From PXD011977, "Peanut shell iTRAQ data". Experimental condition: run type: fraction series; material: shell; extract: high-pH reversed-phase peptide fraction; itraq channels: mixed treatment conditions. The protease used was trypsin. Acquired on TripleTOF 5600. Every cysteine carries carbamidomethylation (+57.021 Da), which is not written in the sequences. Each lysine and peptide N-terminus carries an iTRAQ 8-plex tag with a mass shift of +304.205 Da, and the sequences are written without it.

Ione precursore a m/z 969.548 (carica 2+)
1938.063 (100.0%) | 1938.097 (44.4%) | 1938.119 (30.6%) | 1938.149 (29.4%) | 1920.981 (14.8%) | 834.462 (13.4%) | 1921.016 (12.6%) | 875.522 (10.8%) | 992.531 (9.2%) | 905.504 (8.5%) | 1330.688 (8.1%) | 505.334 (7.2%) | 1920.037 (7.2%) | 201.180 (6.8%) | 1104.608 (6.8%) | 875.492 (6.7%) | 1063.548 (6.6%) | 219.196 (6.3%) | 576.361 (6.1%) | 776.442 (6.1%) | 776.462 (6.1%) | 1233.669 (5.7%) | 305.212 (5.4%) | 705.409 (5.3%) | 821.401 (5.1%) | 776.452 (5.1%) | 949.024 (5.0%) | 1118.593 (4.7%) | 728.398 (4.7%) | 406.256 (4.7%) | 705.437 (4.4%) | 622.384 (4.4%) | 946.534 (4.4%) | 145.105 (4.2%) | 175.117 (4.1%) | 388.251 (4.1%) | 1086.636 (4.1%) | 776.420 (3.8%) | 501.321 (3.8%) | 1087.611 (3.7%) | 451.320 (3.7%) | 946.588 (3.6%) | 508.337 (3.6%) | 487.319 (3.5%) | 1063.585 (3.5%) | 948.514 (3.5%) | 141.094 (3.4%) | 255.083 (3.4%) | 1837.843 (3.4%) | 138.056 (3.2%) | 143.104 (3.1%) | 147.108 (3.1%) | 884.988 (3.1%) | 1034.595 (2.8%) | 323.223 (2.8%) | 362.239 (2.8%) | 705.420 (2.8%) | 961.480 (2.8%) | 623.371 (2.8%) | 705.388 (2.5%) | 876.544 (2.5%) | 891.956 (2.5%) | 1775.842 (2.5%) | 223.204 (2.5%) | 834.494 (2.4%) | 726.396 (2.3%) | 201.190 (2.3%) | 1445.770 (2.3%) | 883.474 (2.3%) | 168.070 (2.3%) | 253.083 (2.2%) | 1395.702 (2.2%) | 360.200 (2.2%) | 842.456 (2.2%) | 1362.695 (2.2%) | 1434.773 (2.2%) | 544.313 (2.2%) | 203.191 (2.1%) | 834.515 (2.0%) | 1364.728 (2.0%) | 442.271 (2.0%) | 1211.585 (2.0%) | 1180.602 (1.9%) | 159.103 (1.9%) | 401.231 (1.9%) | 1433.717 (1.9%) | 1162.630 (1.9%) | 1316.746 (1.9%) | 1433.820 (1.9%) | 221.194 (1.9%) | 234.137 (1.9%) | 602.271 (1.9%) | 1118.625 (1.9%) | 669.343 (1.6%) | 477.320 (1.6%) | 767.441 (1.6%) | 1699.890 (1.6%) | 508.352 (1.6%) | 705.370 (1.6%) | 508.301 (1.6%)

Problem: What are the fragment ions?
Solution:
ion	m/z
y1	451.32
y2	508.34
y3	622.38
y5	834.46
y6	905.50
y7	992.53
y8	1063.59
y9	1162.63
y10	1233.67
y11	1362.70
b1	406.26
b2	505.33
b3	576.36
b4	705.41
b5	776.44
b6	875.52
b7	946.53
b9	1104.61
b2-H2O	487.32
prec	1938.06
tag ion	305.21

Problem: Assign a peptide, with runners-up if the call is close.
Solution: TVAEAVASAPDNGK
Probability correct: 0.99
Other possibilities: -

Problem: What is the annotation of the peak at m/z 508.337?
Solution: m/z 508.337 is assigned as y2, that is, the last 2 residues (GK), charge 1+.

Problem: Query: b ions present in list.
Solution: b1, b2, b3, b4, b5, b6, b7 and b9.